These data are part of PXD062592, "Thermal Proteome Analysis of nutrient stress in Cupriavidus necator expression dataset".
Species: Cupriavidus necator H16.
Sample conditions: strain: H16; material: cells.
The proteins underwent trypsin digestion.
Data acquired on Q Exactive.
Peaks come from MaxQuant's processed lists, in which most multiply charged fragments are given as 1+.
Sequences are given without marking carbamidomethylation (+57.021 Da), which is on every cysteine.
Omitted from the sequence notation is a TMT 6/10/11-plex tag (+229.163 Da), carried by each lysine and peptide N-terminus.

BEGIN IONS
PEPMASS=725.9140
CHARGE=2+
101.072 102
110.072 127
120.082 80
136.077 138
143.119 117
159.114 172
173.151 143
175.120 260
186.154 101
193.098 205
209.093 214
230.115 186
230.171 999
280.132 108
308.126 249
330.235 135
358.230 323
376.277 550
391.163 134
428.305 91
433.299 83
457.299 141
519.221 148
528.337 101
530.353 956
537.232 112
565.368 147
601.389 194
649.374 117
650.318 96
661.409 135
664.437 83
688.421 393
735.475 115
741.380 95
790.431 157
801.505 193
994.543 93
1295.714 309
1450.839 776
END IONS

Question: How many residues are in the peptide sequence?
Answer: Residues: 9.

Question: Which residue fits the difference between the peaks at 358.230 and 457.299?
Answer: The difference is 99.069, which corresponds to valine (V), residue mass 99.068.

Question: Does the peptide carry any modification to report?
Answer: No, none.

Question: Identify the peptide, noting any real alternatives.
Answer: QVAFDEGVK (prob. 90%)

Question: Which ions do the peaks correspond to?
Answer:
101.072 Q immonium
120.082 F immonium
230.171 cleaved tag
330.235 a1
358.230 b1
376.277 y1
457.299 b2
528.337 b3
661.409 y4
790.431 b5
994.543 y7
1450.839 p

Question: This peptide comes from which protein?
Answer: Urocanate hydratase (hutU1, Q0K7C9), residues 337 to 345.

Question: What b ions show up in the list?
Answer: b1, b2, b3 and b5.

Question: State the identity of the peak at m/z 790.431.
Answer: m/z 790.431 represents b5, namely the first 5 residues (QVAFD), charge 1+.

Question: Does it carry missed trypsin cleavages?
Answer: Missed sites: 0.